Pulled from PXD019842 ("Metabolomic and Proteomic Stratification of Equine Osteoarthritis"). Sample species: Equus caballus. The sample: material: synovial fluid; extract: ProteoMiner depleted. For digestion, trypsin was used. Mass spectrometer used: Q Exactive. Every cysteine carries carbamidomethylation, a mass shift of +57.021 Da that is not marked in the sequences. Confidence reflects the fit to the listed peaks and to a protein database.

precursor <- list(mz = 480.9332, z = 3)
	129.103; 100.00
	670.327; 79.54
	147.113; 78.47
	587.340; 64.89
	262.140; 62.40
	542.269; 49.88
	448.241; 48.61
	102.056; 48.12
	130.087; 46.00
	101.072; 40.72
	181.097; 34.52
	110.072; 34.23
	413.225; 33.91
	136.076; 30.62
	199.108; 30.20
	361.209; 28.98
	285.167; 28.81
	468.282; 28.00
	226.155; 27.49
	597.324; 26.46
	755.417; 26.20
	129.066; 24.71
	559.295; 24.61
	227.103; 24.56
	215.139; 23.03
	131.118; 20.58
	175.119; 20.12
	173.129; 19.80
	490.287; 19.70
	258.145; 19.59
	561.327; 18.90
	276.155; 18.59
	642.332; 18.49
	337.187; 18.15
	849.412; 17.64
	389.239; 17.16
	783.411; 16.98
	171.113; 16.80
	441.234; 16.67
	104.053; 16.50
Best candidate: RQQEQLAPTLEK
Match probability: 0.99
Competing matches: nothing close
PTMs: none; Molecular formula: C61H105N19O21; Monoisotopic mass: 1439.7732 Da; Precursor error: +3.1 ppm; Intensity explained: 55%; Bonds covered: 10 of 11; Protein: Fatty acid synthase (FASN, F7DDN1); Residues: 1187-1198; Organism: Equus caballus; Precursor neutral mass: 1439.778 Da
Matched peaks:
| m/z | ion |
|---|---|
| 101.072 | Imm-Q |
| 102.056 | Imm-E |
| 129.103 | y1-H2O |
| 130.087 | y1-NH3 |
| 147.113 | y1 |
| 258.145 | y2-H2O |
| 276.155 | y2 |
| 285.167 | b2 |
| 389.239 | y3 |
| 413.225 | b3 |
| 441.234 | int. PTLE |
| 490.287 | y4 |
| 542.269 | b4 |
| 587.340 | y5 |
| 642.332 | a5 |
| 670.327 | b5 |
| 755.417 | a6 |
| 783.411 | b6 |
Further peaks fit a co-eluting peptide: KPEIENGNLSVDK, charge 3, m/z 481.59; its peaks: b2 226.155, y2 262.140, y3 361.209, y4 448.241, b4 468.282, y5 561.327, b5 597.324